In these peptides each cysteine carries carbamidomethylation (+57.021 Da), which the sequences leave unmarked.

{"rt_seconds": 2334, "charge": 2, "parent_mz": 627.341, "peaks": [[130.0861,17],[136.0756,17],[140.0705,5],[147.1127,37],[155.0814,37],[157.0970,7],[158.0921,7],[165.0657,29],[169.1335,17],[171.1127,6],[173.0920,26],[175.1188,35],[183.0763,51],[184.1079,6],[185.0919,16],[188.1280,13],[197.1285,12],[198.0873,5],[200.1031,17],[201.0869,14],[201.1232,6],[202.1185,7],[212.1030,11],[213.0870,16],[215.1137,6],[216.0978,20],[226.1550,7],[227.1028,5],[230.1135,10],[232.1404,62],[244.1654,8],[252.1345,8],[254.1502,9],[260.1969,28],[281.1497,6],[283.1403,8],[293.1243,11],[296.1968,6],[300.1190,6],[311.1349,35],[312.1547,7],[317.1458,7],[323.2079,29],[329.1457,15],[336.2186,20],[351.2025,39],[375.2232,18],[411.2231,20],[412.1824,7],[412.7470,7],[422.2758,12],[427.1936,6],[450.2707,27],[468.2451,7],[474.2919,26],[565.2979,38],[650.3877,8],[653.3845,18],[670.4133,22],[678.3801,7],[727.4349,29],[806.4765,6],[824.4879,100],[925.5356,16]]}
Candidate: [Acetyl]-ASQTPGPVVDLK
Match confidence: confident
Mods: acetylation on the N-terminus | Chemical formula: C55H92N14O19 | Calculated mass: 1252.6663 Da | Bonds covered: 9 of 11 | Source protein: Titin (TTN, Q8WZ42) | Protein's organism: Homo sapiens
Annotation:
130.0861	y1-NH3
147.1127	y1
155.0814	internal PG
169.1335	internal PV-CO
173.0920	a2
183.0763	b2-H2O
197.1285	internal PV
198.0873	internal SQ-H2O
201.0869	b2
202.1185	internal QT-CO
212.1030	internal QT-H2O
216.0978	internal SQ
230.1135	internal QT
252.1345	internal PGP
254.1502	internal GPV
260.1969	y2
296.1968	internal PVV
311.1349	b3-H2O
317.1458	internal SQT
329.1457	b3
351.2025	internal PGPV
375.2232	y3
411.2231	internal PVVD
412.1824	b4-H2O
412.7470	y8^2+
450.2707	internal PGPVV
474.2919	y4
565.2979	internal PGPVVD
653.3845	y6-NH3
670.4133	y6
727.4349	y7
806.4765	y8-H2O
824.4879	y8
925.5356	y9

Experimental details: The sample was sourced from Homo sapiens. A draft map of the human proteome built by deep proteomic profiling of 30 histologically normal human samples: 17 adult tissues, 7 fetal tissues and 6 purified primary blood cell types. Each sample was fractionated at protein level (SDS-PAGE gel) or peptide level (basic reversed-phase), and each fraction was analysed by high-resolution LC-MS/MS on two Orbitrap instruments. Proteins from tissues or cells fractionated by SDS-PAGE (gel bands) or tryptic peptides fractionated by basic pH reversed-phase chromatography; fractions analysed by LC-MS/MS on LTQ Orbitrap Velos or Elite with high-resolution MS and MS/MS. Recorded for this sample: clinical group: histologically normal; time: fetal; material: heart; extract: SDS-PAGE gel protein fractionation; method: gel fractionation, LTQ Orbitrap Velos; fraction: 04. Proteins were subjected to digestion with trypsin. The peptide ions were fragmented by HCD.